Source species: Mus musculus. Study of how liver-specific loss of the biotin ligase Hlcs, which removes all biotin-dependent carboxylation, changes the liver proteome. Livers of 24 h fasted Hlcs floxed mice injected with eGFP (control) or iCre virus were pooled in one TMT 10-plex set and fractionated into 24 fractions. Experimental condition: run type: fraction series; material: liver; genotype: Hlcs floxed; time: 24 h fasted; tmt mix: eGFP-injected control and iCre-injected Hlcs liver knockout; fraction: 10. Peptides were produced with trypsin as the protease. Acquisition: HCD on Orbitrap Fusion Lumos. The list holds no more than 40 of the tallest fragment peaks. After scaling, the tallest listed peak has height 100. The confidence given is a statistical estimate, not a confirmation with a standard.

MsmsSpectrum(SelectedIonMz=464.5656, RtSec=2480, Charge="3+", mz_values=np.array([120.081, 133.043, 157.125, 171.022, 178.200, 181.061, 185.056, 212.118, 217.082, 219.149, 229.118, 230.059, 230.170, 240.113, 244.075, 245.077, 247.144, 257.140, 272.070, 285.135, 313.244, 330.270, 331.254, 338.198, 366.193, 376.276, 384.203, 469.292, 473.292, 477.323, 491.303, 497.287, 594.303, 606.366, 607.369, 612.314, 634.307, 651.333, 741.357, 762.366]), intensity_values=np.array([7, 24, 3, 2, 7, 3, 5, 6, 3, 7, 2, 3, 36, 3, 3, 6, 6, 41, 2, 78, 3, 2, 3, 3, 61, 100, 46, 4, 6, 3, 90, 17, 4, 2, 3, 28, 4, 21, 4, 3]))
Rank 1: HFVLDEC[Carbamidomethyl]DK[TMT6plex] (prob. 0.99)
Mods: carbamidomethylation on C7 and a TMT 6/10/11-plex tag on K9
Molecular formula: C58[13C]4H95N14[15N]O19S
Mass error: -0.3 ppm
Matched intensity: 91%
Bonds covered: 7 of 8
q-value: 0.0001
Protein match: ATP-dependent RNA helicase DDX39A (Ddx39a, Q8VDW0)
Position in protein: 191-199
Taxon: Mus musculus
Neutral mass: 1390.675 Da
Order not shown by the fragments: H1-F2
Fragment assignments:
m/z 376.276: y1
m/z 491.303: y2
m/z 285.135: b2
m/z 366.193: b3-H2O
m/z 384.203: b3
m/z 257.140: a2
m/z 230.170: whole tag
m/z 612.314: b5
m/z 133.043: C(cam) immonium
m/z 651.333: y3
m/z 497.287: b4
m/z 219.149: internal FV-CO
m/z 120.081: F immonium
m/z 245.077: internal DE
m/z 247.144: internal FV
m/z 473.292: y2-H2O
m/z 741.357: b6
m/z 634.307: y3-NH3
m/z 469.292: a4
m/z 594.303: b5-H2O
m/z 762.366: y4-H2O
m/z 217.082: internal DE-CO
m/z 229.118: internal LD